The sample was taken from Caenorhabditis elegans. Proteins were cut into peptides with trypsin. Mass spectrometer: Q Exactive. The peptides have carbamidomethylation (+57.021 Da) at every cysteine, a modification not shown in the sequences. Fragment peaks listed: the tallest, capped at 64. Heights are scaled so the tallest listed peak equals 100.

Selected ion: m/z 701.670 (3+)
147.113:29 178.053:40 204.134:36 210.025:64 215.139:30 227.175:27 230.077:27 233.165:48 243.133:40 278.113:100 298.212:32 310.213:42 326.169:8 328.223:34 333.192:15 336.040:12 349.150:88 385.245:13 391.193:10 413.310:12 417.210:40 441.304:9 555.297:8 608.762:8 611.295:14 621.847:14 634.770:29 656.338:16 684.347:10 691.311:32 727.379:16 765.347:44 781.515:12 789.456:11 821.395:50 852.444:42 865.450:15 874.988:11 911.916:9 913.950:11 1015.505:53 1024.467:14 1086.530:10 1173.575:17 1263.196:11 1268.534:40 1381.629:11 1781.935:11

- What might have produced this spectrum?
  YNALLFIDECHATGFFGK [almost certain]

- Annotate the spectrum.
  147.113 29 y1
178.053 40 ?
204.134 36 y2
210.025 64 ?
215.139 30 ?
227.175 27 ?
230.077 27 ?
233.165 48 ?
243.133 40 ?
278.113 100 b2
298.212 32 internal ALL
310.213 42 ?
326.169 8 ?
328.223 34 ?
333.192 15 y3-H2O
336.040 12 ?
349.150 88 b3
385.245 13 ?
391.193 10 ?
413.310 12 ?
417.210 40 ?
441.304 9 ?
555.297 8 y5
608.762 8 ?
611.295 14 ?
621.847 14 ?
634.770 29 y11^2+
656.338 16 y6
684.347 10 ?
691.311 32 y12^2+
727.379 16 y7
765.347 44 ?
781.515 12 ?
789.456 11 ?
821.395 50 y14^2+
852.444 42 ?
865.450 15 ?
874.988 11 ?
911.916 9 ?
913.950 11 ?
1015.505 53 ?
1024.467 14 y9
1086.530 10 ?
1173.575 17 ?
1263.196 11 ?
1268.534 40 y11
1381.629 11 y12
1781.935 11 ?

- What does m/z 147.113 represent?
  At m/z 147.113: y1, corresponding to the last residue (K), charge 1+.

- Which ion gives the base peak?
  The ion observed at m/z 278.113 is b2. It represents the first 2 residues (YN), charge 1+.